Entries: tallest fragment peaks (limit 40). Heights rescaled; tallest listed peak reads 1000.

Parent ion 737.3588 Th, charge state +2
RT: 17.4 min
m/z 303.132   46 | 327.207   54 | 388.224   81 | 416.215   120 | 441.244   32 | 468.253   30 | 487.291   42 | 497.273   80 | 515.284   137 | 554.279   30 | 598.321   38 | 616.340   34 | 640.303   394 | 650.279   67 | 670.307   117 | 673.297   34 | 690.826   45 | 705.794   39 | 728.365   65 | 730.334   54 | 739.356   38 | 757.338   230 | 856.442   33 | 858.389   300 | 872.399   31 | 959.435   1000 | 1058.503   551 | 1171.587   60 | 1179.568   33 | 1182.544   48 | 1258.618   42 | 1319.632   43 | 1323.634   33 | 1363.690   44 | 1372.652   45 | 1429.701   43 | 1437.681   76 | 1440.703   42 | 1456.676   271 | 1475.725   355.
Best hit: TSNLVTTSSDFSSK (confidence 0.99)
Chemical formula: C61H100N16O26
Mass error: +2.4 ppm
Share of listed intensity explained: 57%
Bond coverage: 7 of 13
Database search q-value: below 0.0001
Neutral mass: 1472.703 Da
Order taken from the database: S2-N3, S9-K14
Annotated peaks:
m/z 303.132   46 [b3] | 327.207   54 [?] | 388.224   81 [?] | 416.215   120 [b4] | 441.244   32 [?] | 468.253   30 [?] | 487.291   42 [a5] | 497.273   80 [b5-H2O] | 515.284   137 [b5] | 554.279   30 [?] | 598.321   38 [b6-H2O] | 616.340   34 [?] | 640.303   394 [?] | 650.279   67 [?] | 670.307   117 [y6] | 673.297   34 [?] | 690.826   45 [?] | 705.794   39 [?] | 728.365   65 [?] | 730.334   54 [?] | 739.356   38 [?] | 757.338   230 [y7] | 856.442   33 [?] | 858.389   300 [y8] | 872.399   31 [?] | 959.435   1000 [y9] | 1058.503   551 [y10] | 1171.587   60 [y11] | 1179.568   33 [?] | 1182.544   48 [?] | 1258.618   42 [?] | 1319.632   43 [?] | 1323.634   33 [?] | 1363.690   44 [?] | 1372.652   45 [y13] | 1429.701   43 [?] | 1437.681   76 [?] | 1440.703   42 [?] | 1456.676   271 [?] | 1475.725   355 [?].

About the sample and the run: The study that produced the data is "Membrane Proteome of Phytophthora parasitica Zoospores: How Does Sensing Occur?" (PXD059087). Material from Phytophthora nicotianae was analysed. The study asks which membrane proteins of Phytophthora parasitica zoospores could mediate environmental sensing, and whether they are polarized between flagella and cell body. Flagella and cell bodies were separated by vortexing, enriched for membrane proteins, gel-fractionated into bands and analysed by label-free LC-MS/MS in four biological replicates per fraction. Experimental condition: material: zoospore flagella membrane fraction; time: zoospore stage; medium: V8 liquid medium, then 2% water agar for 7 days, zoospores released in water; extract: membrane-enriched (Mem-PER), SDS-PAGE gel band in-gel tryptic digest. enzyme=trypsin. Analysis was carried out on timsTOF Pro.